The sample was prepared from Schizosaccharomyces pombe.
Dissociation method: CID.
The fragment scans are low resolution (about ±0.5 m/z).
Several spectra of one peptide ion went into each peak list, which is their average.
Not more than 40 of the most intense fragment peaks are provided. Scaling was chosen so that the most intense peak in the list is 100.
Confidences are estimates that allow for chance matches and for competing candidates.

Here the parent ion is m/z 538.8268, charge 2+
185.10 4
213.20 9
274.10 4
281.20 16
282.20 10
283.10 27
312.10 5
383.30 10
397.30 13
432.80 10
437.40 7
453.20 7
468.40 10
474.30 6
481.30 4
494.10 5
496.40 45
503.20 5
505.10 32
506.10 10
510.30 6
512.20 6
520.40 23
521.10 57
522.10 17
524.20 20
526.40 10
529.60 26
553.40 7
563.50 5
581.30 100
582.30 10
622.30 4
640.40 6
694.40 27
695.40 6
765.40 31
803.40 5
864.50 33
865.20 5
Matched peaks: 274.10 y2, 437.40 y3, 524.20 y4, 581.30 y5, 694.40 y6, 765.40 y7, 864.50 y8, 432.80 y8²⁺, 213.20 b2, 312.10 b3, 383.30 b4, 496.40 b5, 553.40 b6, 640.40 b7, 803.40 b8, 622.30 b7-H2O, 185.10 a2, 468.40 a5, 529.60 p-H2O²⁺, 582.30 y5+i, 695.40 y6+i
Candidate: VLVALGSYVR
Assignment confidence: 99%
Chemical formula: C50H85N13O13 | Theoretical neutral mass: 1075.6390 Da | Source protein: Probable ribonucleases P protein subunit pop8 (pop8, Q7Z996) | Location: 76-85 | Species: Schizosaccharomyces pombe | Residues whose order the peaks leave open: V1-L2, V9-R10